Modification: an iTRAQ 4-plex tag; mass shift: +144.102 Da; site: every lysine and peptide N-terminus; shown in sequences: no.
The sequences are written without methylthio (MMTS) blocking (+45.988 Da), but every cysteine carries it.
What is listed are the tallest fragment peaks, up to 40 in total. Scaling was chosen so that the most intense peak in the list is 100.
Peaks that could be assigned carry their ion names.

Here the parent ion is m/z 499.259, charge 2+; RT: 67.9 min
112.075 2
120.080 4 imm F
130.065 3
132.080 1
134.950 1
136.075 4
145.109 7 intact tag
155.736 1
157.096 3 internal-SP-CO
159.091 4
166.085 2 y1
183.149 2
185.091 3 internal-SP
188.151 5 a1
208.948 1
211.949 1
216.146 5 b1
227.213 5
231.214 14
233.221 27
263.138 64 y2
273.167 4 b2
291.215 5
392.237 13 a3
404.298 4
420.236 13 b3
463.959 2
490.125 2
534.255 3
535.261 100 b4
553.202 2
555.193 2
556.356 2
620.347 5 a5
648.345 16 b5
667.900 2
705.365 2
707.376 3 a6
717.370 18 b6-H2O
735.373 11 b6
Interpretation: AGFDISPF
P(correct): 0.99
Calculated monoisotopic mass: 996.5038 Da | Share of listed intensity explained: 75% | Measured neutral mass: 996.503 Da

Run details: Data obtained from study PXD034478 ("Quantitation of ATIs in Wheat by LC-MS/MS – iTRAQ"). Species listed for the study: Triticum aestivum and Triticum turgidum subsp. durum. Sample conditions: material: wholemeal flour (grain); extract: total extractable protein (50% 1-propanol, Tris-HCl, DTT), tryptic peptides; itraq mix: control cultivar (114, 116) and ATI-silenced line (115, 117). Enzyme: trypsin. Instrument = Q Exactive HF.